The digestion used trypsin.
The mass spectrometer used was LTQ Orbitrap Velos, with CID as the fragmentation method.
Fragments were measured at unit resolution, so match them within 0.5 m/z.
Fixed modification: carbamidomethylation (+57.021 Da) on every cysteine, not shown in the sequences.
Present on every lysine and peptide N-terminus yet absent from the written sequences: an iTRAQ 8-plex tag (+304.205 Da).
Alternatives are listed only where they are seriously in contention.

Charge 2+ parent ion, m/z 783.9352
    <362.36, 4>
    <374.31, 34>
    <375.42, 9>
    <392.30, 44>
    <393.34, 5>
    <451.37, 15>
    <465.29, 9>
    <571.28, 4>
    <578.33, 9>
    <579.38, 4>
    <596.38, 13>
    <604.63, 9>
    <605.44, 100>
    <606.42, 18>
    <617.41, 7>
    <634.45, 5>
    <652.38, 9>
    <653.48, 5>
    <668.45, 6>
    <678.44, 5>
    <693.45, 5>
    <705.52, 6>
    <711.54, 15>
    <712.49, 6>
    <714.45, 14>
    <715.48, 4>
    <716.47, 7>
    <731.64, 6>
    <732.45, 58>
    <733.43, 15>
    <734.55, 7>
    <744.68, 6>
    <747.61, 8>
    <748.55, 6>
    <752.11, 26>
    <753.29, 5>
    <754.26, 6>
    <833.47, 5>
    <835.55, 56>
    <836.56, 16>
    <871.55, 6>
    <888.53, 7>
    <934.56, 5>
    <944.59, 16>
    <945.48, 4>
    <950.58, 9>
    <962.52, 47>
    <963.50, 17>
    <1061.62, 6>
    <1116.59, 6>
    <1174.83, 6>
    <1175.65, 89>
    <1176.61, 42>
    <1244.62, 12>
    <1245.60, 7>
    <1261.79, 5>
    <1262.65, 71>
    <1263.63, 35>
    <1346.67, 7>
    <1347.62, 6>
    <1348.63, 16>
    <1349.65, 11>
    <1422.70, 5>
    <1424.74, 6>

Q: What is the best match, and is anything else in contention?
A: SPQDTEPGK
Confidence: 90%

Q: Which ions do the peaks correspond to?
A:
605.44 y3
1175.65 y8
732.45 b4
835.55 y5
962.52 b6
392.30 b1
1176.61 y8 M+1
606.42 y3 M+1
963.50 b6 M+1
836.56 y5 M+1
944.59 b6-18
733.43 b4 M+1
451.37 y1
714.45 b4-18
950.58 y6
716.47 y4-18
617.41 b3
1116.59 b8
1061.62 y7-17
833.47 b5
393.34 b1 M+1
934.56 a6

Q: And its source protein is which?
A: Prostate androgen-regulated mucin-like protein 1 homolog (Parm1, Q6P9X9, Rattus norvegicus), residues 211 to 219.

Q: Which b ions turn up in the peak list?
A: b1, b3, b4, b5, b6 and b8.

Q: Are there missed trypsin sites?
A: No.

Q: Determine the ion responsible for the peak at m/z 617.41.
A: m/z 617.41: b3, the first 3 residues (SPQ), charge 1+.